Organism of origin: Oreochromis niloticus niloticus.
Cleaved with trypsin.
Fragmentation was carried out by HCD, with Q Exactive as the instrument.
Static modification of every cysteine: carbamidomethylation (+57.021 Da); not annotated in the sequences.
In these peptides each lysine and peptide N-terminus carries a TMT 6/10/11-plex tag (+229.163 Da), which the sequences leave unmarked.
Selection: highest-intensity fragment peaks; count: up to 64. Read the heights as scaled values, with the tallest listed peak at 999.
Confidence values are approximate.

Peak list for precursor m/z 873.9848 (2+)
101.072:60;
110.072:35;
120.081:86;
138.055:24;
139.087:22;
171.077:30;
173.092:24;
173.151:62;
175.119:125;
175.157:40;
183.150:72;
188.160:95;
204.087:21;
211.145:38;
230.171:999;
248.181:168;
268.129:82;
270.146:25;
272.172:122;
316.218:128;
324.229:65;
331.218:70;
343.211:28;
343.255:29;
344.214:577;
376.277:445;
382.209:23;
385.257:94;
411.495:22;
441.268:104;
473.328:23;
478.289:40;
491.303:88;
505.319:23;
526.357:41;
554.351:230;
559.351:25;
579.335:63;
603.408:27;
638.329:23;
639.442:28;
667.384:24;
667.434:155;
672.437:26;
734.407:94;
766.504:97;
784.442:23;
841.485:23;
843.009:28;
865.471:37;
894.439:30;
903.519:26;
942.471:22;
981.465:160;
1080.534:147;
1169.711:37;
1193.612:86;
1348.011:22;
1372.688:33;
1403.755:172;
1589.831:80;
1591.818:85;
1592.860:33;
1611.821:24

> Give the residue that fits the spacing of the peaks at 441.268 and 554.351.
Spacing 113.083 -> leucine or isoleucine (L/I), residue mass 113.084.

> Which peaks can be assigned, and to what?
intact tag at 230.171, b1 at 344.214, y1 at 376.277, b3 at 554.351, y10 at 1403.755, y6 at 981.465, b4 at 667.434, y7 at 1080.534, a1 at 316.218, b2 at 441.268, b5 at 766.504, y4 at 734.407, y2 at 491.303, y8 at 1193.612, int. PI-CO at 183.150, int. PII at 324.229, a3 at 526.357, int. PI at 211.145, p-NH3++ at 865.471, y5 at 894.439, a4 at 639.442

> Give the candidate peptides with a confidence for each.
NPIIVSCGWDK 0.99

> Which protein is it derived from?
Small ribosomal subunit protein RACK1 (gnb2l1, O42249), residues 162 to 172 (shared; other genes: 1).

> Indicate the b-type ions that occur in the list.
b1, b2, b3, b4 and b5.